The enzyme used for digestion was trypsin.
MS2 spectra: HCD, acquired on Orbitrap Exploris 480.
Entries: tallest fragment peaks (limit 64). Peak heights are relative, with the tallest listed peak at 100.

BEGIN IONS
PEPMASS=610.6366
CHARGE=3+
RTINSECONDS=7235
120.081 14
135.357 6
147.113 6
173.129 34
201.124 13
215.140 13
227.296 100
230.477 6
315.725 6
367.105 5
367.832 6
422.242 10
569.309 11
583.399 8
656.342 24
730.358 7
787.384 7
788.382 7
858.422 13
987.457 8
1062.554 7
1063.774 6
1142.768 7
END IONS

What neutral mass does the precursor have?
1828.888 Da, found by subtracting 1.00728 from the m/z and multiplying the difference by 3.

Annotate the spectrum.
{"147.11": "y1 +K", "422.24": "y3 +FQ", "569.31": "y4 +F", "656.34": "y5 +S", "787.38": "y6 +M", "858.42": "y7 +A", "987.46": "y8 +E", "201.12": "b2 +SI", "730.36": "b7", "173.13": "a2", "120.08": "immonium F", "788.38": "y6 13C"}

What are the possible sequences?
SIIETGELEAMSFFQK (99%)

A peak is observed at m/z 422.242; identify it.
The annotation at m/z 422.242 is y3, which stands for the last 3 residues (FQK), charge 1+.

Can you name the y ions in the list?
y1, y3, y4, y5, y6, y7 and y8.

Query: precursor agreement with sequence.
A theoretical m/z of 610.6378 puts the error at -2.0 ppm.

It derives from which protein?
Putative DEAD-box ATP-dependent RNA helicase 29 (RH29, O49289), residues 493 to 508 (other genes whose proteins hold it: 2).